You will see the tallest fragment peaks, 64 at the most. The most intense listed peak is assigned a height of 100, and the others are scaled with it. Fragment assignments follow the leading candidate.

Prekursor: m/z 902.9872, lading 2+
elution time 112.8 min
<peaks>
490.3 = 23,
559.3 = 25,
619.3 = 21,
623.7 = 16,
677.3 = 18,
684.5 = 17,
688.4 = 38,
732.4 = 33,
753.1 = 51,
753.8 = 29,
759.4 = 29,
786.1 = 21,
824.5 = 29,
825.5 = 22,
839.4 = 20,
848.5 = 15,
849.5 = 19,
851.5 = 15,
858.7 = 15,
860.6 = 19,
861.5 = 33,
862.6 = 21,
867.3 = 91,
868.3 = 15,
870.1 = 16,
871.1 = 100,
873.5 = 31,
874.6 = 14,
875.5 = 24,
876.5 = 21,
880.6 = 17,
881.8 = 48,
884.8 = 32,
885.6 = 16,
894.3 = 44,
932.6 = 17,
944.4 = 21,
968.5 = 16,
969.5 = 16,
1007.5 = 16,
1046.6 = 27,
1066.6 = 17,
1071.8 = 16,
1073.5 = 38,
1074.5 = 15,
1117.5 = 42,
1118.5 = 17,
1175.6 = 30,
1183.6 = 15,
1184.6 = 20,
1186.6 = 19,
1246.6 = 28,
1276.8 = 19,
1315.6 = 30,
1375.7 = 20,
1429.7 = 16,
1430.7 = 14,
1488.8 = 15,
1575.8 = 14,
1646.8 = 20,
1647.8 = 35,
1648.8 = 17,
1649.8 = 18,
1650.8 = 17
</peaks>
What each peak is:
490.3,y2
619.3,y3
732.4,y4
861.5,y5
932.6,y6
1046.6,y7
1117.5,y8
1246.6,y9
1375.7,y10
1488.8,y11
559.3,b3
759.4,b5
873.5,b6
944.4,b7
1073.5,b8
1186.6,b9
1315.6,b10
1429.7,b11
688.4,b4 or y10^2
894.3,p-18^2
862.6,y5 iso1
874.6,b6 iso1
1074.5,b8 iso1
1118.5,y8 iso1
1430.7,b11 iso1
Peptide: [TMT6plex]-SLEEANAELENK[TMT6plex] [0.99]
Modifications: a TMT 6/10/11-plex tag on the N-terminus and a TMT 6/10/11-plex tag on K12; Calculated monoisotopic mass: 1803.9620 Da; Neutral mass: 1803.960 Da; Residues the ladder does not order: none

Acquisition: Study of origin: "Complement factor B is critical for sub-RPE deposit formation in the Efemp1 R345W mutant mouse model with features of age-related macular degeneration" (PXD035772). Material from Mus musculus was analysed. Proteins were proteolysed with trypsin. Spectra from Orbitrap Fusion Lumos, fragmentation method CID. Low-resolution MS/MS; allow 0.5 m/z on fragment masses.